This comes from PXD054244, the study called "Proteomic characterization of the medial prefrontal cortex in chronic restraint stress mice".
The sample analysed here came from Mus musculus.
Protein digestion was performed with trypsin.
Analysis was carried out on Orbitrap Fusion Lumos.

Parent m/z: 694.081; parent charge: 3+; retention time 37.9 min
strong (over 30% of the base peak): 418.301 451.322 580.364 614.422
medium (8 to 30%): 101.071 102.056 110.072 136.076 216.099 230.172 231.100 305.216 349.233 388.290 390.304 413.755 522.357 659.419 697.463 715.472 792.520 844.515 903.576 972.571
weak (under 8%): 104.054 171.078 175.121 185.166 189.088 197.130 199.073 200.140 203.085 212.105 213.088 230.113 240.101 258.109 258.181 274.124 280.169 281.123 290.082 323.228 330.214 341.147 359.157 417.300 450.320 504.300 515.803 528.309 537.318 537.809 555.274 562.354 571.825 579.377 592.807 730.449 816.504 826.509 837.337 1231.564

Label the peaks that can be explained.
immonium Q (101.071) | immonium E (102.056) | internal-TS-H2O (171.078) | internal-TS (189.088) | internal-PV (197.130) | internal-QT-H2O (212.105) | internal-TE-H2O (213.088) | internal-SQ (216.099) | internal-QT (230.113) | internal-TE (231.100) | internal-EQ-H2O (240.101) | internal-EQ (258.109) | cleaved tag (305.216) | internal-TEQ-H2O (341.147) | internal-TEQ (359.157) | a1 (390.304) | b1 (418.301) | y1 (451.322) | y2-H2O (562.354) | y2 (580.364) | b3 (614.422) | b4-H2O (697.463) | b4 (715.472) | y4 (792.520) | b5-H2O (826.509) | b5 (844.515) | b6 (972.571)

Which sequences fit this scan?
1) [+304.2071]-IPVTEQTSQVIEK[+304.2071] (confidence 0.99)

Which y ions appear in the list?
y1, y2 and y4.

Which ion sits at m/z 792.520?
m/z 792.520, ion y4, the last 4 residues (VIEK), charge 1+.